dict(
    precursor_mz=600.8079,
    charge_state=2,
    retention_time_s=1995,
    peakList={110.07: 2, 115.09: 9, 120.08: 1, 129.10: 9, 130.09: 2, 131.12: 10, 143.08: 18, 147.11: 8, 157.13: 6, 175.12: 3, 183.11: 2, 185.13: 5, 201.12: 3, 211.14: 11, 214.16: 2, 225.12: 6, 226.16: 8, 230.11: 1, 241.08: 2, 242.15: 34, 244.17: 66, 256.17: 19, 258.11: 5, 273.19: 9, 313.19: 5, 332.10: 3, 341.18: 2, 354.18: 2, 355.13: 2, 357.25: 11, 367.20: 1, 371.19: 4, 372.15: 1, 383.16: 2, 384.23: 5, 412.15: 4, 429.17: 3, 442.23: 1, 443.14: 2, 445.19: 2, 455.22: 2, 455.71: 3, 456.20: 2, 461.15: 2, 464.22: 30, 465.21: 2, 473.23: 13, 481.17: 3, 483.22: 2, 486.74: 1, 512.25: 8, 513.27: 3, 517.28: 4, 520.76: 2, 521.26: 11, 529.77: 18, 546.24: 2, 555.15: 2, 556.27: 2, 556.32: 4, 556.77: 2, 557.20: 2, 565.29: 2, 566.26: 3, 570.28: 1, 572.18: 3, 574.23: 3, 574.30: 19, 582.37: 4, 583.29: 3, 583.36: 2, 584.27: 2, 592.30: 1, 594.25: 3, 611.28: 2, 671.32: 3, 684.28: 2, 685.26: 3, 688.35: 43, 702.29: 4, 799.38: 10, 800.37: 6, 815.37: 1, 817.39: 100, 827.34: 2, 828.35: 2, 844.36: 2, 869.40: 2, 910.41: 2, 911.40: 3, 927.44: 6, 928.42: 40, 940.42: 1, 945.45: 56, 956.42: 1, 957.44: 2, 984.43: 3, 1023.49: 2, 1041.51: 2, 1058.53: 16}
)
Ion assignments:
  817.39 y7+
  244.17 y2+
  945.45 y8+
  688.35 y6+
  928.42 y8-NH3+
  242.15 internal LQ
  464.22 y8-H2O++
  574.30 y5+
  256.17 b3+
  143.08 b2+
  529.77 y9++
  1058.53 y9+
  473.23 y8++
  211.14 internal LP
  521.26 y9-NH3++
  357.25 y3+
  799.38 y7-H2O+
  115.09 a2+
  129.10 y1-H2O+
  226.16 y2-H2O+
  147.11 y1+
  157.13 internal AL-CO
  927.44 y8-H2O+
  800.37 y7-NH3+
  258.11 internal QE
  384.23 b4+
  313.19 internal ALQ
  185.13 internal AL
  517.28 y4+
  371.19 internal LQE
  429.17 internal QENG
  332.10 internal NGC(+57.02)
  513.27 b5+
  671.32 y6-NH3+
  1041.51 y9-NH3+
  556.77 y10-NH3++
  214.16 internal LQ-CO
  130.09 y1-NH3+
  461.15 internal ENGC(+57.02)
  520.76 y9-H2O++
  957.44 b9+
  565.29 y10++
  827.34 b8-NH3+
  844.36 b8+
  445.19 internal NGC(+57.02)L
  230.11 internal QE-CO
  592.30 precursor-NH3++
  442.23 internal ALQE
  367.20 b4-NH3+
  940.42 b9-NH3+
  372.15 internal QEN
ID: AALQENGC(+57.02)LPK
Estimated confidence: 99%
Runners-up: none
Mods: carbamidomethylation on C8 | Monoisotopic mass: 1199.5969 Da | Share of listed intensity explained: 83% | Cleavages seen: 10 of 10 | Residues the ladder does not order: none

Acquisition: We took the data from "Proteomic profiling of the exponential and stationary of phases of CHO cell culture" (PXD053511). Sample species: Cricetulus griseus. The sample: strain: CHO-K1GS (non-antibody producing); material: cell pellet; medium: CD FortiCHO with 4 mM L-glutamine; treatment: cycloheximide before harvest; dose: 100 µg/ml for 5 min; time: 96 h (exponential phase). Enzyme used for proteolysis: trypsin. Measured on Orbitrap Eclipse (HCD).